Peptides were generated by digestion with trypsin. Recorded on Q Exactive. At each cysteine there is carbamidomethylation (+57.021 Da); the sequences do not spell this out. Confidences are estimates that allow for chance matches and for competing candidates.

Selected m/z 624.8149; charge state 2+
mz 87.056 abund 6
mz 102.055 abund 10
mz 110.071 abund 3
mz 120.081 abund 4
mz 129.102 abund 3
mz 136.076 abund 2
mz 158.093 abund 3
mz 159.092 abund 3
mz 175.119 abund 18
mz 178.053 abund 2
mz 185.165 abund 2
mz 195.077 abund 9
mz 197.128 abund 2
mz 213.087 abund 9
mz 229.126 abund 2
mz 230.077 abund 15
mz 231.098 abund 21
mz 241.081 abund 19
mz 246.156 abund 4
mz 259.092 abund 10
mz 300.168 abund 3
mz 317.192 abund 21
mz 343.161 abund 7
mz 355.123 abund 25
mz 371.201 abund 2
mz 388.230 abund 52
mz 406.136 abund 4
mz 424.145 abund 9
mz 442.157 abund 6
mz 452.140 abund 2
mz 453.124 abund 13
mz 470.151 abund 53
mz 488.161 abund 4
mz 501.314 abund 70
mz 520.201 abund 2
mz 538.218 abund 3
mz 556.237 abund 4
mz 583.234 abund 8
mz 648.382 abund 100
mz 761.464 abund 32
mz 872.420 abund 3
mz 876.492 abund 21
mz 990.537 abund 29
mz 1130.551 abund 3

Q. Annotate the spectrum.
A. [(175.119, "y1 +R"), (246.156, "y2 +A"), (317.192, "y3 +A"), (388.230, "y4 +A"), (501.314, "y5 +L"), (648.382, "y6 +F"), (761.464, "y7 +L"), (876.492, "y8 +D"), (990.537, "y9 +N"), (259.092, "b2 +EE"), (488.161, "b4 +ND"), (158.093, "y1-NH3"), (229.126, "y2-NH3"), (300.168, "y3-NH3"), (371.201, "y4-NH3"), (241.081, "b2-H2O"), (355.123, "b3-H2O"), (470.151, "b4-H2O"), (583.234, "b5-H2O"), (102.055, "a1"), (231.098, "a2"), (230.077, "internal-ND"), (343.161, "internal-NDL"), (87.056, "imm. N"), (120.081, "imm. F")]

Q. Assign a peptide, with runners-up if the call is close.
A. EENDLFLAAAR
Probability correct: 99%

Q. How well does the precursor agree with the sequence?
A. +0.5 ppm, based on a calculated m/z of 624.8146.

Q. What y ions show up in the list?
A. y1, y2, y3, y4, y5, y6, y7, y8 and y9.

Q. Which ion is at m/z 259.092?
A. The ion observed at m/z 259.092 is b2. It represents the first 2 residues (EE), charge 1+.